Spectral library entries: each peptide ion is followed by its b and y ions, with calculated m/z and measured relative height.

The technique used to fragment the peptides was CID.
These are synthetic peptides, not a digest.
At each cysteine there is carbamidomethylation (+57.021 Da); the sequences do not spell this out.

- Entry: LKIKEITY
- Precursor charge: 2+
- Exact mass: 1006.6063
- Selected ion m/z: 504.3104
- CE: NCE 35
 ProductMz         RA        ion
   182.081        330         y1
   242.186        290         b2
   283.129        220         y2
   355.270        110         b3
   396.213         30         y3
   413.773        320      b7^2+
   447.768        270      y7^2+
   483.365         70         b4
   525.255         30         y4
   612.408         50         b5
   653.350        220         y5
   725.492        250         b6
   766.435        999         y6
   826.540        430         b7
   894.529         20         y7
//

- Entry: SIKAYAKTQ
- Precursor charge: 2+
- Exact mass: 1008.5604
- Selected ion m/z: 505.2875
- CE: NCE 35
 ProductMz         RA        ion
   147.076         20         y1
   201.123         30         b2
   248.124         70         y2
   329.218         30         b3
   341.182         20      y6^2+
   376.219         50         y3
   381.729         10      b7^2+
   400.255        200         b4
   405.229        999      y7^2+
   432.253         70      b8^2+
   447.256        130         y4
   461.771         70      y8^2+
   563.319         80         b5
   610.320        370         y5
   634.356         60         b6
   681.357        549         y6
   762.451        150         b7
   809.452        160         y7
   863.499        110         b8
//

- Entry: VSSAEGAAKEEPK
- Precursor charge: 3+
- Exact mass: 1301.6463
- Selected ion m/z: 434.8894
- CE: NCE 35
 ProductMz         RA        ion
   187.108         90         b2
   244.166         40         y2
   415.224         20      y8^2+
   479.746         20      y9^2+
   515.264         50     y10^2+
   530.251         30     b11^2+
   558.780        999     y11^2+
   602.278        569         b7
//

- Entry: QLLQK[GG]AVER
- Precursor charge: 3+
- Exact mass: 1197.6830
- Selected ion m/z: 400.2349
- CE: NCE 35
 ProductMz         RA        ion
   175.119        240         y1
   202.119         40      y3^2+
   237.637         40      y4^2+
   242.150        130         b2
   304.162        739         y2
   355.234        609         b3
   358.706        999      y5^2+
   363.219        100      b5^2+
   403.230        380         y3
   422.735        150      y6^2+
   448.272         60      b7^2+
   474.267        649         y4
   479.277        290      y7^2+
   483.293        130         b4
   512.793         30      b8^2+
   535.819         40      y8^2+
   716.405         70         y5
   796.468         10         b6
//

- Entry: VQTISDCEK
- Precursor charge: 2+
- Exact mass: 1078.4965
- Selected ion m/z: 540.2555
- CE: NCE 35
 ProductMz         RA        ion
   228.134        330         b2
   329.182        110         b3
   436.186         50         y3
   442.266         50         b4
   490.721         90      y8^2+
   529.298         30         b5
   551.213         70         y4
   638.245        280         y5
   644.325         20         b6
   751.329        190         y6
   852.377        999         y7
   933.398         30         b8
//

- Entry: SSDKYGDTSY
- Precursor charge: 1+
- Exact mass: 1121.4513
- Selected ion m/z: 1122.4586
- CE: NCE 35
 ProductMz         RA        ion
   418.193        140         b4
   581.257        559         b5
   638.278        170         b6
   705.273        220         y6
   753.305        999         b7
   833.368        420         y7
   854.353        400         b8
   941.385        529         b9
   948.395        240         y8
  1035.427         30         y9
//

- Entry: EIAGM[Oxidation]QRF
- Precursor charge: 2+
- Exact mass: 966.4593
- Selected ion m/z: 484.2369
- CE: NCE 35
 ProductMz         RA        ion
   166.086        135         y1
   243.134         77         b2
   299.144         38      y4^2+
   314.171         19         b3
   322.187        135         y2
   327.655         96      y5^2+
   363.174        999      y6^2+
   401.697        115      b7^2+
   419.716         38      y7^2+
   450.246        307         y3
   597.281         77         y4
   654.303        346         y5
   725.340        365         y6
//

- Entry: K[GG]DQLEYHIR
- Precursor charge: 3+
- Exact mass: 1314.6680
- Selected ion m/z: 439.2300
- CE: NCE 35
 ProductMz         RA        ion
   175.119         70         y1
   213.135        220      y3^2+
   243.619         90      b3^2+
   288.203        220         y2
   294.666        999      y4^2+
   300.161         10      b4^2+
   358.172        130         b2
   359.188         90      y5^2+
   364.682         20      b5^2+
   415.730        230      y6^2+
   425.262        390         y3
   479.759        270      y7^2+
   486.231        160         b3
   514.743        110      b7^2+
   537.272        370      y8^2+
   571.285         80      b8^2+
   588.325        500         y4
   599.315        190         b4
   717.368        160         y5
   728.357        300         b5
   830.452         40         y6
   891.421         20         b6
   958.510         30         y7
  1073.537         10         y8
//

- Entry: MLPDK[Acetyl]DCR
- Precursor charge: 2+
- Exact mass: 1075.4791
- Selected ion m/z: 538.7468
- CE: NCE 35
 ProductMz         RA        ion
   245.132         60         b2
   335.150         60         y2
   416.685        999      y6^2+
   473.227         10      y7^2+
   742.344         20         b6
   832.362        280         y6
//

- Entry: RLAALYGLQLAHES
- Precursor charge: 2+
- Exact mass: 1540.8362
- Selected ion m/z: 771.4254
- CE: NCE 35
 ProductMz         RA        ion
   372.151        100         y3
   373.221         20      b7^2+
   412.267         10         b4
   429.763         10      b8^2+
   443.188         40         y4
   493.793         30      b9^2+
   525.351         40         b5
   550.335         50     b10^2+
   556.273         40         y5
   585.853         30     b11^2+
   654.383        410     b12^2+
   684.331         30         y6
   688.414         70         b6
   718.904        999     b13^2+
   745.436         50         b7
   854.437         50         y8
   858.520         90         b8
   986.578        130         b9
  1017.500         40         y9
  1099.662        160        b10
  1130.584         10        y10
  1170.699        490        b11
  1307.758         20        b12
//

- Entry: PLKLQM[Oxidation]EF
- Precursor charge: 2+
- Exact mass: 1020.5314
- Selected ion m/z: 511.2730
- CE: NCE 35
 ProductMz         RA        ion
   166.086        172         y1
   211.144        203         b2
   295.129         62         y2
   339.239        187         b3
   364.212         78      b6^2+
   406.205        140      y6^2+
   428.733        999      b7^2+
   442.164        312         y3
   452.323        187         b4
   570.223         78         y4
   580.382        250         b5
   683.307        203         y5
   727.417        250         b6
   811.402        656         y6
   856.460        203         b7
   924.486        172         y7
//

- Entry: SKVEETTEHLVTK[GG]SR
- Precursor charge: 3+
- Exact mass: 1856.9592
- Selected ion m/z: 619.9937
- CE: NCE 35
 ProductMz         RA        ion
   216.134        170         b2
   262.151         50         y2
   315.203        130         b3
   409.248         20      y6^2+
   444.245         40         b4
   477.778        120      y7^2+
   504.289        100         y3
   521.246        320      b9^2+
   542.299         40      y8^2+
   573.288         50         b5
   577.788        450     b10^2+
   592.823         90      y9^2+
   605.337        539         y4
   627.322         10     b11^2+
   643.347        210     y10^2+
   674.336         20         b6
   677.846         50     b12^2+
   704.405        579         y5
   707.868        180     y11^2+
   772.389        929     y12^2+
   775.383         30         b7
   798.915         90     b13^2+
   817.489        210         y6
   821.923        999     y13^2+
   842.431         20     b14^2+
   904.426         70         b8
   954.548         50         y7
  1041.485         40         b9
  1083.591         10         y8
//